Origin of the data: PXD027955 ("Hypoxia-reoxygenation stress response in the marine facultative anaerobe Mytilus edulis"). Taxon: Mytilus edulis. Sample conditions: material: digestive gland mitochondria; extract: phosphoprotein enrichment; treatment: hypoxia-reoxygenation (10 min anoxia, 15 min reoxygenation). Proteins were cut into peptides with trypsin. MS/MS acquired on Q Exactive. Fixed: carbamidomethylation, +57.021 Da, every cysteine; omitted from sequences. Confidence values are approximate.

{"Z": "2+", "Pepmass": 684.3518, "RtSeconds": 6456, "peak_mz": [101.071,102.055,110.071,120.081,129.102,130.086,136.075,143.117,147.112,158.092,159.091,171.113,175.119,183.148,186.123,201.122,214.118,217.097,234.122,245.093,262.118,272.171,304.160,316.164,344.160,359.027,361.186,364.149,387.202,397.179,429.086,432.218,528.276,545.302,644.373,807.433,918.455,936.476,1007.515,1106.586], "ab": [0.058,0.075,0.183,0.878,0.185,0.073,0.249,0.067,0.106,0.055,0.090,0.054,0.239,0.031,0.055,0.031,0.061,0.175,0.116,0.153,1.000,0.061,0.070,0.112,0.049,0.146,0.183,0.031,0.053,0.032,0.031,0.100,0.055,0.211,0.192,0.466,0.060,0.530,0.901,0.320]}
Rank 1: FNVAEYVLQER (99%)
Modifications: none; Molecular formula: C62H94N16O19; Intensity explained: 82%; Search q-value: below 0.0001; Protein: RAB26 (MEDL_39545, A0A8S3SYB7); Order taken from the database: F1-N2
Peak identities: 175.119 y(1) +R; 304.160 y(2) +E; 545.302 y(4) +LQ; 644.373 y(5) +V; 807.433 y(6) +Y; 1007.515 y(8) +AE; 1106.586 y(9) +V; 262.118 b(2) +FN; 361.186 b(3) +V; 432.218 b(4) +A; 936.476 b(8); 158.092 y(1)-NH3; 528.276 y(4)-NH3; 245.093 b(2)-NH3; 344.160 b(3)-NH3; 234.122 a(2); 143.117 VA-CO internal; 171.113 VA internal; 186.123 NV-CO internal; 214.118 NV internal; 364.149 AEY internal; 101.071 imm. Q; 102.055 imm. E; 120.081 imm. F; 136.075 imm. Y